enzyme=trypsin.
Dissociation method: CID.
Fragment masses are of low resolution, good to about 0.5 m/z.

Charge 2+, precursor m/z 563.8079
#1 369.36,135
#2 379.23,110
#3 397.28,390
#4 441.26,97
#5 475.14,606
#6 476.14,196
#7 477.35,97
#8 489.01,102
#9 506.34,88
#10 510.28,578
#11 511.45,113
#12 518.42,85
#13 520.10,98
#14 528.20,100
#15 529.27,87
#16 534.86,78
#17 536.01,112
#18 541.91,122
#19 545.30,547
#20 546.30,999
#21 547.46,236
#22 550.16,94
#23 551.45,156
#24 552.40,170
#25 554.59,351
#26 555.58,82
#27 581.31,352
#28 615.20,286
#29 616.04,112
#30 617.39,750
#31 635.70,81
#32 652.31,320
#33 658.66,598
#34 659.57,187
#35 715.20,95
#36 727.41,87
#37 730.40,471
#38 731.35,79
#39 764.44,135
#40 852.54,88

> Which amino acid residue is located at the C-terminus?
Lysine, i.e. K.

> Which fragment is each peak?
y4+: 475.14
y5+: 546.30
y6+: 617.39
y7+: 730.40
b4+: 397.28
b5+: 510.28
b6+: 581.31
b7+: 652.31
b9+: 852.54
b4-H2O+: 379.23
b8-NH3+: 764.44
parent-H2O++: 554.59
y4+ iso1: 476.14
b5+ iso1: 511.45
y5+ iso1: 547.46
y7+ iso1: 731.35

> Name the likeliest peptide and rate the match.
(pyro)-QATILAAEAQK
Reliability: very strong

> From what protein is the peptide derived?
Regulator of protease activity HflC, stomatin/prohibitin superfamily (SAMN02745229_02980, A0A1M6AJH2, Butyrivibrio fibrisolvens), residues 218 to 228.